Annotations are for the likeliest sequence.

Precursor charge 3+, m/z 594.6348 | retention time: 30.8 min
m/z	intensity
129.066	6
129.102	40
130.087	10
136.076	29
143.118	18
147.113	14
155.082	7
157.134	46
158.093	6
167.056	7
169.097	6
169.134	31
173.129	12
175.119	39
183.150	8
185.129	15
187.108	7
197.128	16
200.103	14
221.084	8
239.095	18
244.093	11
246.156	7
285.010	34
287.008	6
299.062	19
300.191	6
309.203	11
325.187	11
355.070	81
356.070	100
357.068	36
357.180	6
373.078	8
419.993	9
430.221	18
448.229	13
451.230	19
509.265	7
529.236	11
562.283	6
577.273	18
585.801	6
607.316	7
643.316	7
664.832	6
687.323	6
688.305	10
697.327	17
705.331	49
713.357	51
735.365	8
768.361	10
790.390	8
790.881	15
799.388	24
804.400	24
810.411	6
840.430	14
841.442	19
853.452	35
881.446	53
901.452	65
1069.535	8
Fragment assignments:
y1 +R	175.119
y11^2+	607.316
y12^2+ +D	664.832
y13^2+ +P	713.357
b3 +GGE	244.093
b4 +L	357.180
b16^2+	804.400
y1-NH3	158.093
y8-H2O^2+	448.229
Best match: GGELPDRGSEEPGVQVR
Estimated probability: 90%
Competing matches: -
Formula: C73H120N24O28
Monoisotopic mass: 1780.8704 Da
Mass error: +6.8 ppm
Matched intensity: 13%

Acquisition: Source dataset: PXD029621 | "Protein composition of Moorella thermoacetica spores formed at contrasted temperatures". The biological material was derived from Moorella thermoacetica ATCC 39073. Conditions of this sample: strain: ATCC 39073; material: spores; treatment: sporulation at 55 °C; medium: meat liver agar; extract: total spore protein extract. The enzyme used for digestion was trypsin. Fragmentation by HCD; spectra measured on Exactive Plus.